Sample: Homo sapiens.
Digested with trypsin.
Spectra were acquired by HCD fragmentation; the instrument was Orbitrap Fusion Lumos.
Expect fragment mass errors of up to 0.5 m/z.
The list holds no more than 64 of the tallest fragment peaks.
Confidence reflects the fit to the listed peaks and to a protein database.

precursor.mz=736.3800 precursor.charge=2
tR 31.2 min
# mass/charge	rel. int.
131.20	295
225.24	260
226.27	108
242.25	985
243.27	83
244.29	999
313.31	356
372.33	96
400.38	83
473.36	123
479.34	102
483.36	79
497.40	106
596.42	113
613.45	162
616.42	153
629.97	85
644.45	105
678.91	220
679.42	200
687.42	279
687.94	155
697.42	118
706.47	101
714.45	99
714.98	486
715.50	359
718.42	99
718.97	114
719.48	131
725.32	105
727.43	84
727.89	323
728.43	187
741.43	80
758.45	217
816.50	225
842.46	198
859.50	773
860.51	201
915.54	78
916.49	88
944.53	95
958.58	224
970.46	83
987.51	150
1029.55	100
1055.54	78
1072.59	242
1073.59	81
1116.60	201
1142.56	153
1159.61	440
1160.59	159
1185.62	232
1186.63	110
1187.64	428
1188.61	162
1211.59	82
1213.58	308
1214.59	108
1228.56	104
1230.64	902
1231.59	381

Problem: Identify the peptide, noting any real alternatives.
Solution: LQASNVTNK[Carbamyl]NDPK
Conf.: 0.90

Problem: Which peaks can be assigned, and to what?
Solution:
| m/z | ion |
|---|---|
| 225.24 | b2-NH3 |
| 242.25 | b2 |
| 244.29 | y2 |
| 313.31 | b3 |
| 372.33 | a4 |
| 400.38 | b4 |
| 473.36 | y4 |
| 596.42 | b6-NH3 |
| 613.45 | b6 |
| 644.45 | y5 |
| 697.42 | b7-NH3 |
| 714.45 | b7 |
| 727.43 | p-H2O++ |
| 741.43 | y6-NH3 |
| 758.45 | y6 |
| 842.46 | y7-NH3 |
| 859.50 | y7 |
| 860.51 | y7 iso1 |
| 958.58 | y8 |
| 1055.54 | y9-NH3 |
| 1072.59 | y9 |
| 1073.59 | y9 iso1 |
| 1142.56 | y10-NH3 |
| 1159.61 | y10 |
| 1160.59 | y10 iso1 |
| 1211.59 | b11-NH3 |
| 1228.56 | b11 |
| 1230.64 | y11 |
| 1231.59 | y11 iso1 |

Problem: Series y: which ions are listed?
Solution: y2, y4, y5, y6, y7, y8, y9, y10 and y11.

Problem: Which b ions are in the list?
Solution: b2, b3, b4, b6, b7 and b11.